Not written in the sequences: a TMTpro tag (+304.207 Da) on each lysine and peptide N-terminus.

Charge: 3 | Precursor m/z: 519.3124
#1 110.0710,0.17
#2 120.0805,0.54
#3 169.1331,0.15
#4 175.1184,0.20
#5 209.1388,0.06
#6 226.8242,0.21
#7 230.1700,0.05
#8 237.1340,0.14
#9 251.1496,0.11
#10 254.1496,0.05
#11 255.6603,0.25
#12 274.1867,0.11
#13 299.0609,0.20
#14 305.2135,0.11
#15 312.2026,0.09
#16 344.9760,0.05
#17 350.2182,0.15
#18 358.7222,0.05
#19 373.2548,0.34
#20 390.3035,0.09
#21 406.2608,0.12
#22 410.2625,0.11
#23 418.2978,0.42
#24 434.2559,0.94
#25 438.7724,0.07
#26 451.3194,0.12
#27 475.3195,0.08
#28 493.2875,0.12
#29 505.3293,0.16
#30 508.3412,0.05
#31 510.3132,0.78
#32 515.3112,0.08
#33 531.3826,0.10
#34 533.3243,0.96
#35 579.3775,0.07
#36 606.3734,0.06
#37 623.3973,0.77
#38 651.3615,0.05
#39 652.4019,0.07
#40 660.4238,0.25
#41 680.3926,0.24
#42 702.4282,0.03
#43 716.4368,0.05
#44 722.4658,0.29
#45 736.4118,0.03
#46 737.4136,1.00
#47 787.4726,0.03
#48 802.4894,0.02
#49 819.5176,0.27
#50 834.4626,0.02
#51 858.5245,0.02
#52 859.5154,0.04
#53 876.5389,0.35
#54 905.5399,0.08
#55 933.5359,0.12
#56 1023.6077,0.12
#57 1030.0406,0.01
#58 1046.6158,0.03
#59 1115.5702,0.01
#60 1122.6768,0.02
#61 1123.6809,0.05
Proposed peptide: EVFGPVLHVVR
Probability: 99%
Mods: only the fixed ones
Molecular formula: C67[13C]7H119N17[15N]2O17
Precursor error: -3.4 ppm
Explained intensity: 81%
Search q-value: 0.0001
Residues whose order the peaks leave open: none
Ions assigned: 737.4136 b4; 533.3243 b2; 434.2559 b1; 510.3132 y4; 623.3973 y5; 120.0805 imm. F; 876.5389 y8; 373.2548 y3; 722.4658 y6; 819.5176 y7; 255.6603 y4++; 680.3926 b3; 175.1184 y1; 110.0710 imm. H; 505.3293 a2; 350.2182 int. VLH; 237.1340 int. HV; 1023.6077 y9; 493.2875 y4-NH3; 933.5359 b6; 406.2608 a1; 305.2135 tag ion; 274.1867 y2; 251.1496 int. LH; 410.2625 y7++; 312.2026 y5++; 905.5399 a6; 515.3112 b2-H2O; 438.7724 y8++; 652.4019 a3; 209.1388 int. HV-CO; 606.3734 y5-NH3; 254.1496 int. GPV; 859.5154 y8-NH3; 1046.6158 b7; 802.4894 y7-NH3; 1122.6768 y10; 834.4626 b5

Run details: Peptides were produced with trypsin as the protease. The mass spectrometer used for acquisition was Orbitrap Fusion Lumos.